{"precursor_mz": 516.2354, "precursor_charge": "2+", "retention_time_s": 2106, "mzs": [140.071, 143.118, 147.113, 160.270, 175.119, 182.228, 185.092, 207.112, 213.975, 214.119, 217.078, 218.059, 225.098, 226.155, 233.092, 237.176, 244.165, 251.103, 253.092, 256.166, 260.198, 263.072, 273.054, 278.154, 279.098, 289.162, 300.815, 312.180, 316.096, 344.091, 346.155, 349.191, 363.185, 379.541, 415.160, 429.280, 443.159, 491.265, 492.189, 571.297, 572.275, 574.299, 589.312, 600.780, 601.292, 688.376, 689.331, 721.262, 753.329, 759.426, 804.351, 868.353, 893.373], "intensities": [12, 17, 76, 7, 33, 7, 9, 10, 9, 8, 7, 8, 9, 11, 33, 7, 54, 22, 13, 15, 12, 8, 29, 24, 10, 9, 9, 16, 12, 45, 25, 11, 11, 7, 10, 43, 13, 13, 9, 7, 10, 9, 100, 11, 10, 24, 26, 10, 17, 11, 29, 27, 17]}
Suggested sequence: C(+39.99)EAVC(+57.02)GKPK
Estimated confidence: 0.75
Runners-up: something unlisted (0.25)
Peak labels: 147.11 -> y1 | 218.06 -> internal C(+57.02)G | 226.16 -> y2-18 | 244.17 -> y2 | 273.05 -> b2 | 316.10 -> a3 | 344.09 -> b3 | 346.16 -> internal C(+57.02)GK | 429.28 -> y4 | 443.16 -> b4 | 589.31 -> y5 | 688.38 -> y6

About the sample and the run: Biological source: Rattus norvegicus. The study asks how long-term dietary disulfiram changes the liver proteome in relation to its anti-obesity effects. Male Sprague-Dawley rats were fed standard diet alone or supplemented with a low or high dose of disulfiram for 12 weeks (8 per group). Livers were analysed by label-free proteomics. Liver homogenized in sodium deoxycholate buffer, reduced/alkylated (TCEP, chloroacetamide), trypsin digested, SDB-RPS StageTip cleanup; nanoLC C18 120 min gradient, Q Exactive HF-X DDA top20 HCD positive mode; MaxQuant LFQ. The digesting enzyme was trypsin. Frag. method: HCD.